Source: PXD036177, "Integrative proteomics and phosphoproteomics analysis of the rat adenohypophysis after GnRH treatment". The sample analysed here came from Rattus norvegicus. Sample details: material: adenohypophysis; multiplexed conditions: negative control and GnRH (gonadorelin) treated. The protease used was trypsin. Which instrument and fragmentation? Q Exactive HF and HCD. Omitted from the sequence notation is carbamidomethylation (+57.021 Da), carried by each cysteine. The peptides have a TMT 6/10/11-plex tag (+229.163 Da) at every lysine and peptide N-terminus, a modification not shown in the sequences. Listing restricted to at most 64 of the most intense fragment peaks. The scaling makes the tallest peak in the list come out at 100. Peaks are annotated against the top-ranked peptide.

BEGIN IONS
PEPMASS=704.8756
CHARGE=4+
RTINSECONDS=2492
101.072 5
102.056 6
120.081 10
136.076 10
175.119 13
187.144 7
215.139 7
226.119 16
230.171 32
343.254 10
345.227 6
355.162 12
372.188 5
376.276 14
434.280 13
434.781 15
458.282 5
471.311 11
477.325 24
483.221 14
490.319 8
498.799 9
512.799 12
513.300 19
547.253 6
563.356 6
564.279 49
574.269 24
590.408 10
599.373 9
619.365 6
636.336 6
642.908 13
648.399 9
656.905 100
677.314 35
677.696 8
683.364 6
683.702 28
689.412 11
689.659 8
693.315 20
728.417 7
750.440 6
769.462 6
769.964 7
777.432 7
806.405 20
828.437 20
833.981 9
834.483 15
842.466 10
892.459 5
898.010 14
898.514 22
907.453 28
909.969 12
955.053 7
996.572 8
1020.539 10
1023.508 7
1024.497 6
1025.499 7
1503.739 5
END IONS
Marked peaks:
* 376.276 = y1
* 477.325 = y2
* 590.408 = y3
* 750.440 = y4
* 563.356 = b7++
* 828.437 = b12++
* 909.969 = b13++
* 619.365 = b8-NH3++
* 102.056 = Imm-E
* 120.081 = Imm-F
* 136.076 = Imm-Y
* 230.171 = whole tag
ID: AAGEPIKEGDNDYFTCITK
Confidence: strong, 90%
Mods: only the fixed ones; Calculated mass: 2815.4671 Da; Explained intensity: 18%; Cleavages seen: 7 of 18; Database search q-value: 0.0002; Measured neutral mass: 2815.473 Da
Likely co-fragmented peptide: LQQENLKPQEQLTLEPYER/4 at m/z 704.39, with y1 175.119, b2 471.311, y4 564.279, b3 599.373, b4 728.417, y6 806.405, y7 907.453, y8 1020.539